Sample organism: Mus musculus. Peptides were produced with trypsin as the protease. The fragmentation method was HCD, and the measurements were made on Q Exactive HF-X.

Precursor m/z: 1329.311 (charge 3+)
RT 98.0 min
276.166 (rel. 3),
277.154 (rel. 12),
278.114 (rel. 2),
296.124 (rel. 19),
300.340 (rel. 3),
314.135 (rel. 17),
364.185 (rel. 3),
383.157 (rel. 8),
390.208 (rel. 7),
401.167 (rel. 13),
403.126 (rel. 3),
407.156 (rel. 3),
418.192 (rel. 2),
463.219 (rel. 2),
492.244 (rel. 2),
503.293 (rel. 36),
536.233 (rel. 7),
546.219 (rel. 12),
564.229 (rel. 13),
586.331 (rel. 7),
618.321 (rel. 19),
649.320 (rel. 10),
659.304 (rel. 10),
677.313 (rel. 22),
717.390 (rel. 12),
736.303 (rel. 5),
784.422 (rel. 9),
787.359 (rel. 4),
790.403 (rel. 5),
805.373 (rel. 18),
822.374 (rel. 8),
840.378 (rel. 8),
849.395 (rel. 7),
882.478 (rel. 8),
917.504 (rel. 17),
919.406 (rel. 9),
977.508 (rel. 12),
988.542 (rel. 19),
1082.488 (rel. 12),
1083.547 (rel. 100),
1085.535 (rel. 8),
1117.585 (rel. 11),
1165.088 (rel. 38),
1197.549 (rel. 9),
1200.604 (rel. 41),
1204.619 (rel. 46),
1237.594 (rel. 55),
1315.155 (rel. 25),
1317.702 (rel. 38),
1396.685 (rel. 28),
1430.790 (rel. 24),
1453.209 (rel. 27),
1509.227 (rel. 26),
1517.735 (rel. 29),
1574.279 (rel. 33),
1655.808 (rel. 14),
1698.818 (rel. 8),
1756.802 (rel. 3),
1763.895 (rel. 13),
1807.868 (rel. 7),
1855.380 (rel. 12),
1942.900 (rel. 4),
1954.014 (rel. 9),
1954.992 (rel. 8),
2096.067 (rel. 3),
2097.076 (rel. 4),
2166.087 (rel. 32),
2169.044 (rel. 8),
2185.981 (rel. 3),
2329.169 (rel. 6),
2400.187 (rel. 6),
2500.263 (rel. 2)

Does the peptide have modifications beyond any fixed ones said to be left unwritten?
No, none to report.

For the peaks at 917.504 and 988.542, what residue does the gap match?
A gap of 71.038 fits alanine (A), residue mass 71.037.

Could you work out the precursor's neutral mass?
Mass (neutral) 3984.911 Da, computed as (m/z − 1.00728) × 3.

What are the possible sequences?
LYPSESYLQNYEVAYPDCSPVHLISEASLVDLNTR, confident

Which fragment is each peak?
y_2	276.166
b_2	277.154
int NY	278.114
int PSE-H2O	296.124
int PSE	314.135
int SYL	364.185
y_3	390.208
int PSES	401.167
int PDCS	403.126
int NYE	407.156
int YEVA	463.219
int SYLQ	492.244
y_4	503.293
int PSESY	564.229
y_5	618.321
a_6	649.320
b_6-H2O	659.304
b_6	677.313
y_6	717.390
y_14²⁺	784.422
b_7-H2O	822.374
b_7	840.378
y_16²⁺	882.478
y_8	917.504
y_18²⁺	977.508
y_9	988.542
y_20²⁺	1083.547
y_10	1117.585
y_21²⁺	1165.088
y_22²⁺	1200.604
y_11	1204.619
y_12	1317.702
y_13	1430.790
y_26²⁺	1453.209
y_30²⁺	1698.818
y_33²⁺	1855.380
y_18	1954.014
y_20	2166.087
y_21	2329.169
y_22	2400.187

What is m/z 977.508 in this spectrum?
That's y_18²⁺ at m/z 977.508, in other words the last 18 residues (CSPVHLISEASLVDLNTR), charge 2+.

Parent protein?
Mitochondrial amidoxime reducing component 2 (Mtarc2, Q922Q1), residues 194 to 228.